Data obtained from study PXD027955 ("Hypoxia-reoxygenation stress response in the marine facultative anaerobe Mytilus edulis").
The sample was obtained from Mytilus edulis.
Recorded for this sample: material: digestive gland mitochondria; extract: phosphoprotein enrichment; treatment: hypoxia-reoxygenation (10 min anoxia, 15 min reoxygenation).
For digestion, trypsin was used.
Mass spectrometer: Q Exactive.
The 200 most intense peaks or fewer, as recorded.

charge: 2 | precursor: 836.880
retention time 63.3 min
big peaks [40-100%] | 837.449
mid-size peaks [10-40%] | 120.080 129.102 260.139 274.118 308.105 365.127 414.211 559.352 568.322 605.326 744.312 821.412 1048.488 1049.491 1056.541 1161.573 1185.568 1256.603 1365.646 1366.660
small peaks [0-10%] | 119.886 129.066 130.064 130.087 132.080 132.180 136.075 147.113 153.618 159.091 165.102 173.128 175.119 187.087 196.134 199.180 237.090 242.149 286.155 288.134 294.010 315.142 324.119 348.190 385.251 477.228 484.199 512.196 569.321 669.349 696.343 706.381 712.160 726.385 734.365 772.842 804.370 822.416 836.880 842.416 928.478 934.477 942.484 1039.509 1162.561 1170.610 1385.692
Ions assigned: imm. F at 120.080, y_1-H2O at 129.102, y_1-NH3 at 130.087, y_1 at 147.113, b_2 at 308.105, y_4 at 348.190, b_3 at 365.127, y_5 at 477.228, a_4 at 484.199, b_4 at 512.196, y_6 at 605.326, y_7 at 734.365, p^2 at 836.880, y_10 at 1048.488, y_10 isotope at 1049.491, y_11 at 1161.573
Assignment: FC(+57.02)GFLNAEEKEGSGK (90%)
PTMs: carbamidomethylation on C2
Chemical formula: C72H109N19O25S
Monoisotopic mass: 1671.7563 Da
Intensity explained: 25%
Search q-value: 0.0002
Protein match: Pleckstrin homology domain-containing family A member 1 (MEDL_1645, A0A8S3PTU4)
Residues: 10-24
Species: Mytilus edulis
Residues whose order the peaks leave open: F1-C2, N6-E8, G12-G14